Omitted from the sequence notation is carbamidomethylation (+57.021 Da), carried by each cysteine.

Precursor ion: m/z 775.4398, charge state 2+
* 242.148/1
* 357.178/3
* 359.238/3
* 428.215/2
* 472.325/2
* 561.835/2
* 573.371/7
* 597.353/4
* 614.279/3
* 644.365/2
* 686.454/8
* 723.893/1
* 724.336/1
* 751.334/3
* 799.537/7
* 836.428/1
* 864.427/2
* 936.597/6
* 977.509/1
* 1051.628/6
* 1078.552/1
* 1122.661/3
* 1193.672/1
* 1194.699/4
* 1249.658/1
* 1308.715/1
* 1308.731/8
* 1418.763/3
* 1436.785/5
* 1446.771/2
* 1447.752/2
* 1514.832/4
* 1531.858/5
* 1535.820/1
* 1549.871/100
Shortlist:
1) LQDAADHLLTIIAR - confident
Elemental formula: C68H116N20O21 | Error: +1.7 ppm | Bond coverage: 11 of 13 | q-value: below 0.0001 | From protein: Thioredoxin (CCNA_00109, A0A0H3C5Z7) | Position in protein: 246-259 | Precursor neutral mass: 1548.865 Da | Order not shown by the fragments: I12-R14
Fragment annotation: 242.148 b2, 357.178 b3, 359.238 y3, 428.215 b4, 472.325 y4, 561.835 y10 2+, 573.371 y5, 597.353 y11 2+, 614.279 b6, 686.454 y6, 751.334 b7, 799.537 y7, 836.428 a8, 864.427 b8, 936.597 y8, 977.509 b9, 1051.628 y9, 1078.552 b10, 1122.661 y10, 1308.731 y12, 1418.763 y13-H2O, 1436.785 y13, 1549.871 precursor

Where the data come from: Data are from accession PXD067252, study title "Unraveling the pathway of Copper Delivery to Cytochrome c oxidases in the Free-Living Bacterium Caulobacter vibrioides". Taxon: Caulobacter vibrioides NA1000. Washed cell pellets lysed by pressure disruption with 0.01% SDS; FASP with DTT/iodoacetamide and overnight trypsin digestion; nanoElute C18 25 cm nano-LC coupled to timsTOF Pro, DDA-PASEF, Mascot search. Sample details: strain: NA1000; material: whole cells. Digested with trypsin. Mass spectrometer: timsTOF Pro.